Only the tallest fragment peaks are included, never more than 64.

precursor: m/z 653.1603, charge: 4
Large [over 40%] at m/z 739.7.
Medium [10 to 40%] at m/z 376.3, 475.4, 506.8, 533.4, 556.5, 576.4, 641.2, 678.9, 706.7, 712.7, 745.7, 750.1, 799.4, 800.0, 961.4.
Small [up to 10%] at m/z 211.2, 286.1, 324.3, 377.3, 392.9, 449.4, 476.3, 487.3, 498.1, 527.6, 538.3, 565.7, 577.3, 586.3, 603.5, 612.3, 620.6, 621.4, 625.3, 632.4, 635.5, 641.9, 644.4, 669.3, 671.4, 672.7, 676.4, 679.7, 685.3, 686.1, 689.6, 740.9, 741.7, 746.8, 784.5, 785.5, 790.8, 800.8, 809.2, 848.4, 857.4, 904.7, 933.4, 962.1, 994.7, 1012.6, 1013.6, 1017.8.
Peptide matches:
#1 [TMT6plex]-ALNAQGLDVEK[TMT6plex]PLILTVK[TMT6plex] - high
PTMs: a TMT 6/10/11-plex tag on the N-terminus, a TMT 6/10/11-plex tag on K11 and a TMT 6/10/11-plex tag on K18
Chemical formula: C111[13C]12H212N25[15N]3O32
Matched intensity: 35%
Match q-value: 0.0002
Protein match: Desmoglein-3 (DSG3, P32926)
Position in protein: 129-146
Peaks accounted for:
y1: 376.3
y1 13C: 377.3
y2: 475.4
y2 13C: 476.3
y7^2 or b8^2: 506.8
y10^3: 533.4
b9^2: 556.5
y3: 576.4
y3 13C: 577.3
y4: 689.6
y9^2: 750.1
b6: 784.5
b6 13C: 785.5
b11^2 or y10^2: 799.4
b14^2: 961.4
b15^2: 1017.8

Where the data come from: Species of origin: Homo sapiens. The digesting enzyme was trypsin. Mass spectrometer Orbitrap Fusion Lumos, fragmentation CID. Low-resolution MS/MS; allow 0.5 m/z on fragment masses.